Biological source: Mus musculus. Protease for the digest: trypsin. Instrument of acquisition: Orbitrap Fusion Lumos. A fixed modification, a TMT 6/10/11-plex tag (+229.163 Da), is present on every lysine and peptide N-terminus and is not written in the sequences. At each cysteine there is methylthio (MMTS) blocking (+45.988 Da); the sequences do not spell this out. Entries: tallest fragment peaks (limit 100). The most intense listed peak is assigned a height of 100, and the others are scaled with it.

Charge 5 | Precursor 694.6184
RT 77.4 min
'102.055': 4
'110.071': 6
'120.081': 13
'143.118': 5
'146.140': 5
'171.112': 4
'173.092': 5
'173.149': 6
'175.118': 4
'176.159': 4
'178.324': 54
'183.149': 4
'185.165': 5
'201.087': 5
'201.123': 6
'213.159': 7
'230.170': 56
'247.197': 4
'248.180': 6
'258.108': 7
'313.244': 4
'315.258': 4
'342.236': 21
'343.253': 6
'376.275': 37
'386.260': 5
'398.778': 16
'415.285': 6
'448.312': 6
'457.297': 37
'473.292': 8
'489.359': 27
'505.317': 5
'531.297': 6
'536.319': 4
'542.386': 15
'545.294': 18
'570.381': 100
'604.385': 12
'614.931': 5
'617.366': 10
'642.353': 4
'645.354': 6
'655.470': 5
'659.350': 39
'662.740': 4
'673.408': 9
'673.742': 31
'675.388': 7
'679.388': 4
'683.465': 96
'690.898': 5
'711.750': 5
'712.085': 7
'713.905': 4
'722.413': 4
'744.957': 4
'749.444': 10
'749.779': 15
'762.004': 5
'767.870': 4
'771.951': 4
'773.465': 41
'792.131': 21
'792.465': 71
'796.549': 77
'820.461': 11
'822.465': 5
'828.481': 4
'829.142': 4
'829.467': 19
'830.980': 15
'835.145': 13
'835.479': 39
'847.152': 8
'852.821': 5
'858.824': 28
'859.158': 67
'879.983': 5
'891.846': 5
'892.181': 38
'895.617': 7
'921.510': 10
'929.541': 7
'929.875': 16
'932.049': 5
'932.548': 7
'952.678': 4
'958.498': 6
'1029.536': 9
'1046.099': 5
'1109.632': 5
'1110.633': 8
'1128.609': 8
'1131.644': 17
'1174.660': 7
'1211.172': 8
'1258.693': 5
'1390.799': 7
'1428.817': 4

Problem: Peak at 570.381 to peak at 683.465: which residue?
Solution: The difference is 113.084, which corresponds to leucine or isoleucine (L/I), residue mass 113.084.

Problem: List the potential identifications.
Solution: {"LNIIIVAEGAIDKN(+0.98)GKPITSEDIK": 0.95}

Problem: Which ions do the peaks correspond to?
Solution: b3 = 570.381, b4 = 683.465, b5 = 796.549, y18+++ iso1 = 859.158, whole tag = 230.170, y10++ = 773.465, y17+++ iso1 = 835.479, y1 = 376.275, b2 = 457.297, y18+++ = 858.824, y2 = 489.359, y16+++ = 792.131, y8 = 1131.644, y20+++ iso1 = 929.875, a3 = 542.386, y14+++ iso1 = 749.779, y11++ = 830.980, y17+++ = 835.145, y3 = 604.385, y5 = 820.461, y6 = 921.510, y14+++ = 749.444, y12+++ = 673.408, internal-DK = 473.292, b6 = 895.617, y13+++ iso1 = 712.085, y20+++ = 929.541, internal-AEG = 258.108, internal-IV = 213.159, internal-GK = 415.285, b1 = 343.253, y11-NH3++ = 822.465, internal-AE = 201.087, a4 = 655.470, y19+++ = 891.846, internal-IV-CO = 185.165, internal-AE-CO = 173.092, internal-VA-CO = 143.118, y13+++ = 711.750, immonium E = 102.055, y9++ = 744.957, a1 = 315.258, internal-VA = 171.112

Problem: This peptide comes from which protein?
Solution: ATP-dependent 6-phosphofructokinase, muscle type (Pfkm, P47857), residues 257 to 280.